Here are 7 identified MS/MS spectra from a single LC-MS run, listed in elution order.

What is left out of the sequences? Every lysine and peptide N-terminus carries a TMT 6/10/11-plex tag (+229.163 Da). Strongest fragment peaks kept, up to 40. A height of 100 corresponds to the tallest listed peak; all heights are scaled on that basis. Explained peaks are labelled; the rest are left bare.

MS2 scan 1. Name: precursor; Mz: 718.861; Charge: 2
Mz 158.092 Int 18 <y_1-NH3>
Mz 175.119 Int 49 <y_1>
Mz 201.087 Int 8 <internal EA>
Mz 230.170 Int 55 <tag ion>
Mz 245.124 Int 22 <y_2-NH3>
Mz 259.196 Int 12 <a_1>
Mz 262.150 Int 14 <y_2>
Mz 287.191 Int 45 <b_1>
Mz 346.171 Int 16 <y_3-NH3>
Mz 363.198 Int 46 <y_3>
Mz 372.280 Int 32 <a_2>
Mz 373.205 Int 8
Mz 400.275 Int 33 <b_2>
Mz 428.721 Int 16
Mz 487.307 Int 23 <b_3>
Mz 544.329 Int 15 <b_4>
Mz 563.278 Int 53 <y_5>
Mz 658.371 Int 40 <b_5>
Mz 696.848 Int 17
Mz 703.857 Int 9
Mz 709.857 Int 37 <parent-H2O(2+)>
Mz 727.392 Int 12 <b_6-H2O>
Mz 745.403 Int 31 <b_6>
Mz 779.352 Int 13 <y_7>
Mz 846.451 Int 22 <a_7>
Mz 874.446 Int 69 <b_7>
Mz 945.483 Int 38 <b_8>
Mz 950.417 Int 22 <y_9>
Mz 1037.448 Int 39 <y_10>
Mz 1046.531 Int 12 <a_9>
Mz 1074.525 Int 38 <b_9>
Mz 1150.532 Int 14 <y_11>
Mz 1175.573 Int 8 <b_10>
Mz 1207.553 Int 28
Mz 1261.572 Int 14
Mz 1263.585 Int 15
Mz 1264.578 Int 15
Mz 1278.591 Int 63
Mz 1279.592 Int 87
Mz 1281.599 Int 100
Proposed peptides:
  GLSGNSEAETSR: 99%

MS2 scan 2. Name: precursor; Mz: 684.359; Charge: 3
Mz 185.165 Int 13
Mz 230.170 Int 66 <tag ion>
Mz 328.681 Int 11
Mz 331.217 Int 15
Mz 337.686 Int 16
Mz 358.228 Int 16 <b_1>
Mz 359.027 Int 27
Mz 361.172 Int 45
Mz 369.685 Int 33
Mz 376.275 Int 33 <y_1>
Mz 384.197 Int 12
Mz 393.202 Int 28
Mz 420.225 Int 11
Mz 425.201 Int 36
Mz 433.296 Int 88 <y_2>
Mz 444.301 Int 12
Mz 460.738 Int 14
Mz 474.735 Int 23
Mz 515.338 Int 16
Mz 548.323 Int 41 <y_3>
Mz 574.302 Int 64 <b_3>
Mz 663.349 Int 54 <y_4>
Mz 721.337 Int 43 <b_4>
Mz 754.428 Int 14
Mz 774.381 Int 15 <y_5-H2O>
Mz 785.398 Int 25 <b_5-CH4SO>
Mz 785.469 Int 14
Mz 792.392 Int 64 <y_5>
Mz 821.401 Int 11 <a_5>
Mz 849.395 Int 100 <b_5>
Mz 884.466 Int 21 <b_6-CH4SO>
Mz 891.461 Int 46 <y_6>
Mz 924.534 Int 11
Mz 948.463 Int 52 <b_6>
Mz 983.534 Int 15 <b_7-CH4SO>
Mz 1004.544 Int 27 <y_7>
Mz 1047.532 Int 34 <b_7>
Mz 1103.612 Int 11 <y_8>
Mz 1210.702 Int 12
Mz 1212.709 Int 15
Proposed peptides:
  QTDM(ox)QVVIVEDDGK: 99%

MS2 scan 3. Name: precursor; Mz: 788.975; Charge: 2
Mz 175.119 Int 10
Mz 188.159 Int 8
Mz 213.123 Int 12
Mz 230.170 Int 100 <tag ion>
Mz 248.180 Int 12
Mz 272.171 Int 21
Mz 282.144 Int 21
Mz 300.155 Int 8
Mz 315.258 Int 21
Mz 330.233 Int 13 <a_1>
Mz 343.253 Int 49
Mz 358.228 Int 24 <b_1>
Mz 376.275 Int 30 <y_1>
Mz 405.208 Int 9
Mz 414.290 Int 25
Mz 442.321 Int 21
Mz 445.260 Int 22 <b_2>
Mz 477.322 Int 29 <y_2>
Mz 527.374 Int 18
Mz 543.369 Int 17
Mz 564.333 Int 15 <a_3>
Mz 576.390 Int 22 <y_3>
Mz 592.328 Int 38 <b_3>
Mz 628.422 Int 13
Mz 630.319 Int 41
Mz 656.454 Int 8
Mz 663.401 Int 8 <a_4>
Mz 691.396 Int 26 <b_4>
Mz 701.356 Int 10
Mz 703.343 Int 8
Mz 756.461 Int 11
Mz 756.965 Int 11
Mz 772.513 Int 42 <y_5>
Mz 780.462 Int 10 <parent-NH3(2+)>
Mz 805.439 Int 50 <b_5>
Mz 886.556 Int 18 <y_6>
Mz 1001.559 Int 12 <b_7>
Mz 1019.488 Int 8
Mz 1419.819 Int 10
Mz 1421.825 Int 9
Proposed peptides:
  QSFVNPVVTK: 99%

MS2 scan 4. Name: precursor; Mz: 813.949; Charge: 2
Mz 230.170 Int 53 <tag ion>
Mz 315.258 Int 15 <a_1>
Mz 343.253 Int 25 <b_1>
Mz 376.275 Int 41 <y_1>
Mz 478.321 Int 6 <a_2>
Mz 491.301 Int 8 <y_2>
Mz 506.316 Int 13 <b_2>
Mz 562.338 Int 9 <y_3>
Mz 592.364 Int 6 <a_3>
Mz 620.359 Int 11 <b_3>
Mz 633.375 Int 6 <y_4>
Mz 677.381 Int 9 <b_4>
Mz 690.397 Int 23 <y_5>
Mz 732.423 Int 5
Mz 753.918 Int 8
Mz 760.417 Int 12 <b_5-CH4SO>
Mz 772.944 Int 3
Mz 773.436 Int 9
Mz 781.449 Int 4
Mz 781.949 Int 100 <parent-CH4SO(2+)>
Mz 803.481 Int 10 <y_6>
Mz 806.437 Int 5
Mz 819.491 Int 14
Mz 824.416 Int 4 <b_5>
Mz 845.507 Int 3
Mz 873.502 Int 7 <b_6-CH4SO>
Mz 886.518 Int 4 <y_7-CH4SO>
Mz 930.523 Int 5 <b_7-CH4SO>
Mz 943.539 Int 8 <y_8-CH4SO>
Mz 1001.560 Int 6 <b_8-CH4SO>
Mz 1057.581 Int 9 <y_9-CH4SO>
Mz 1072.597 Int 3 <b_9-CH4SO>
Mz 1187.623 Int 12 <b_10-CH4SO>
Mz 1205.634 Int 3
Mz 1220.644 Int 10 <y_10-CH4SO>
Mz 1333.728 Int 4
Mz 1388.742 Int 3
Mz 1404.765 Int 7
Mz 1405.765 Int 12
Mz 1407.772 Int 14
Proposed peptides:
  LYNGM(ox)IGAADK: 99%

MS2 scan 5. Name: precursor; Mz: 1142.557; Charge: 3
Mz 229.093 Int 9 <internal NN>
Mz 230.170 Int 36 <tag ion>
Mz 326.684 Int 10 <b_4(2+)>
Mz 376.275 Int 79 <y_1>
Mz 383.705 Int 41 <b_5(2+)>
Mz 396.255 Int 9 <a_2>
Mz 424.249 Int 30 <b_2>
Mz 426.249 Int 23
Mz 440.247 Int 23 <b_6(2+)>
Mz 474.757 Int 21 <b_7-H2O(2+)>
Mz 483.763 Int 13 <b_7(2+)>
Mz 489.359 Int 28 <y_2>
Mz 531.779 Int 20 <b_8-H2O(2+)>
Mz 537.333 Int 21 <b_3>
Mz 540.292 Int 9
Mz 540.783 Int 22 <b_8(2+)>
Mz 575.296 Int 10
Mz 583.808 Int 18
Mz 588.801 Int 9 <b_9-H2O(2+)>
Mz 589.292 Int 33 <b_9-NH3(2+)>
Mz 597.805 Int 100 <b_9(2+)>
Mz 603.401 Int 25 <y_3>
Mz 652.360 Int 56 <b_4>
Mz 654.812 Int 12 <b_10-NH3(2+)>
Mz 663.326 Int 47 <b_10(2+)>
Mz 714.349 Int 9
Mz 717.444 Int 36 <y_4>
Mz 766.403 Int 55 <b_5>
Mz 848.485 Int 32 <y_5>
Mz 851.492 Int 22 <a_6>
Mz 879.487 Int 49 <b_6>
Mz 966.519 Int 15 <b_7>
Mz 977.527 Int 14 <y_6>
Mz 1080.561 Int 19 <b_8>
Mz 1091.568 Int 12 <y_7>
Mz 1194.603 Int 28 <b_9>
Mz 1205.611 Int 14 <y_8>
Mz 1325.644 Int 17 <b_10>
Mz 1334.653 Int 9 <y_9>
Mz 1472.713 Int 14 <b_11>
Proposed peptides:
  GHLDNISNNMFIGATNYENNEMNNIK: 99%

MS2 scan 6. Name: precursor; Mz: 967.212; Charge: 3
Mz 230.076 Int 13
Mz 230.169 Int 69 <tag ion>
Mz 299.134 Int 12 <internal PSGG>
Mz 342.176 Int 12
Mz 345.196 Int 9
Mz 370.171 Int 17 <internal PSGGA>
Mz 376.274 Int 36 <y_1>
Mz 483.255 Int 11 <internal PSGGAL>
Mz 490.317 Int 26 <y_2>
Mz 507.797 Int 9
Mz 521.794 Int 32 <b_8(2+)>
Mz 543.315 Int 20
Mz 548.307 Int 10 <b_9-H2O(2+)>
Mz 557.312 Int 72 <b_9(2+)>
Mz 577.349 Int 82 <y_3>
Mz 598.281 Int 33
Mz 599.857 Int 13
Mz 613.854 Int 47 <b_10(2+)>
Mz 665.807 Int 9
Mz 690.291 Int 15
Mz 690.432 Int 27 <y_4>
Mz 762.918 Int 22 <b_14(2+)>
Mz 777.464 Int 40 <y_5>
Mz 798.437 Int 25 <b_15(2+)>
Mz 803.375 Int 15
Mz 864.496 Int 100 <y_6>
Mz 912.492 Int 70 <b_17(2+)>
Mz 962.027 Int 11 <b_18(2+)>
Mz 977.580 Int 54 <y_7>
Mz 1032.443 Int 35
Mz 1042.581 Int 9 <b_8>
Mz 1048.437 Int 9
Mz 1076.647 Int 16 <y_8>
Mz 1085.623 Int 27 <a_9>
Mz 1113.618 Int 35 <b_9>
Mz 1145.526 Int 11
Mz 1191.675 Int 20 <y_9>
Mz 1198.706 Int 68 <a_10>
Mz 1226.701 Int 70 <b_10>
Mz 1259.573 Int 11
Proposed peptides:
  NRPTASVSALPSGGALDVISSISNK: 99%

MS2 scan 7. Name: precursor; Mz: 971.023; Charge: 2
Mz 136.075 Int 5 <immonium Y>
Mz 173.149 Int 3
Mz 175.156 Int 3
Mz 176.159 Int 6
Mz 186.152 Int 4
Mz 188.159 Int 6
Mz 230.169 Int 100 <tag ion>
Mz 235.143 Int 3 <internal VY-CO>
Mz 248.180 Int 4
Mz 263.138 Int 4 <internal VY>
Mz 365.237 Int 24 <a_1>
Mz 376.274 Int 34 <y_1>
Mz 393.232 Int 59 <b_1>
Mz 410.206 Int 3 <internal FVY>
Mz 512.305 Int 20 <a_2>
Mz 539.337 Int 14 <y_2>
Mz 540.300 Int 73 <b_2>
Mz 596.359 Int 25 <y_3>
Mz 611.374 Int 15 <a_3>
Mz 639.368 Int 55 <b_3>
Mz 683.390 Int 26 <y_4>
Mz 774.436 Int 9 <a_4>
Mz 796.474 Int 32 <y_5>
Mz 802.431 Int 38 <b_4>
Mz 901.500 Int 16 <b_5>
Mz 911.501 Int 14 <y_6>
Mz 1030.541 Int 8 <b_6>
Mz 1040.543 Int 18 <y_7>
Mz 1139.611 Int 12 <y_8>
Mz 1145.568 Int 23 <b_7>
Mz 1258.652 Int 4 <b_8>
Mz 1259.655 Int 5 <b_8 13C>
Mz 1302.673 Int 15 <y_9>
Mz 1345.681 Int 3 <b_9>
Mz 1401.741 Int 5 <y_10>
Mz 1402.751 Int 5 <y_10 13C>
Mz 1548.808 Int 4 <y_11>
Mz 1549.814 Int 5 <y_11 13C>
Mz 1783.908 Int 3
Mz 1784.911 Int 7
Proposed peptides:
  YFVYVEDLSGYK: 99%

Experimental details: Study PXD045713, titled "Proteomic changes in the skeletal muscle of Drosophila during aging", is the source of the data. Sample species: Drosophila melanogaster. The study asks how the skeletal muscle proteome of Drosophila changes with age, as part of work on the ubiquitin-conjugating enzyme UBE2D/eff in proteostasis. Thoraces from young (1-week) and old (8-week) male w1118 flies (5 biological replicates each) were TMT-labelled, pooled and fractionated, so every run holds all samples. Experimental condition: run type: fraction series; strain: w1118; material: thorax (skeletal muscle), male; mixed conditions: age 1 week and 8 weeks; fraction: 3. Digestion of the proteins employed trypsin. Instrument used: Orbitrap Fusion. Fragmentation used: HCD.